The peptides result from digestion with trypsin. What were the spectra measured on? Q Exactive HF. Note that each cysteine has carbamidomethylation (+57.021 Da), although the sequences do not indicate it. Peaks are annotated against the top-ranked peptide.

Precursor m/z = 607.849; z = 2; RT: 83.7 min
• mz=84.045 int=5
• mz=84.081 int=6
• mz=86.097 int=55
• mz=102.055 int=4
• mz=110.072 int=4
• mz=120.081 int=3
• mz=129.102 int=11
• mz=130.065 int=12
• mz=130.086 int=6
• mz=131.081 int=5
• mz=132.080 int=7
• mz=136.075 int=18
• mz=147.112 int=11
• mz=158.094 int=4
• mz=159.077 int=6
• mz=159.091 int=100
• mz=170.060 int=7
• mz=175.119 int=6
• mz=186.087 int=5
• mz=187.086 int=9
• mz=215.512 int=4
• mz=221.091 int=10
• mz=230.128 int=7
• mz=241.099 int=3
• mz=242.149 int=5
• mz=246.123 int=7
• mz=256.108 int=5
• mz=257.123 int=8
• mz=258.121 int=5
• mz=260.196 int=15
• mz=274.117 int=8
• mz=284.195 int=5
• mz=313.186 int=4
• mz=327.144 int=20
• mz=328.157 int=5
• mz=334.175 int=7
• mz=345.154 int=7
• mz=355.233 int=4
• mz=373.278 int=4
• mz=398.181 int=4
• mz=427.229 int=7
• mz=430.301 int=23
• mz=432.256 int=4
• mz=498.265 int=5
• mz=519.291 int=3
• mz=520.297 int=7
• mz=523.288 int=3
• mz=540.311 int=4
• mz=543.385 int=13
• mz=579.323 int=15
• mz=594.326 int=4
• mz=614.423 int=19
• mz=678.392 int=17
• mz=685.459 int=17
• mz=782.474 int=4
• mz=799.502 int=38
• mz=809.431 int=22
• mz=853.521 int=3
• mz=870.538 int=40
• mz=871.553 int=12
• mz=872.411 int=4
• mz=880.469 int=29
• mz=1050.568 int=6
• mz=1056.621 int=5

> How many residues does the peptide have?
Residue count: 12.

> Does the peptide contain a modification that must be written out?
No reportable modification.

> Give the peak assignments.
y1+ +K (147.11), y2+ +L (260.20), y3+ +I (373.28), y4+ +G (430.30), y5+ +I (543.39), y6+ +A (614.42), y7+ +A (685.46), y8+ +N (799.50), y9+ +A (870.54), y10+ +W (1056.62), b2+ +AS (159.08), b3+ +W (345.15), y1-H2O+ (129.10), y1-NH3+ (130.09), y8-NH3+ (782.47), y10-NH3++ (520.30), b3-H2O+ (327.14), b4-H2O+ (398.18), b11-H2O+ (1050.57), a2+ (131.08), int. AN (186.09), int. WA-CO (230.13), int. AIG (242.15), int. SW-CO (246.12), int. SW-H2O (256.11), int. ANA (257.12), int. WA (258.12), int. SW (274.12), int. IGI (284.20), int. AAIG (313.19), int. AIGI (355.23), imm. K-NH3 (84.08), imm. L/I (86.10), imm. W (159.09)

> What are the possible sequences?
* ASWANAAIGILK 0.99

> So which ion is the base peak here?
m/z 159.091 is identified as imm. W, representing the immonium ion of tryptophan.

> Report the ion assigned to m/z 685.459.
m/z 685.459 is identified as y7+, representing the last 7 residues (AAIGILK), charge 1+.

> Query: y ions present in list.
y1, y2, y3, y4, y5, y6, y7, y8, y9 and y10.

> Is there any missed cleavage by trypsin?
It has none.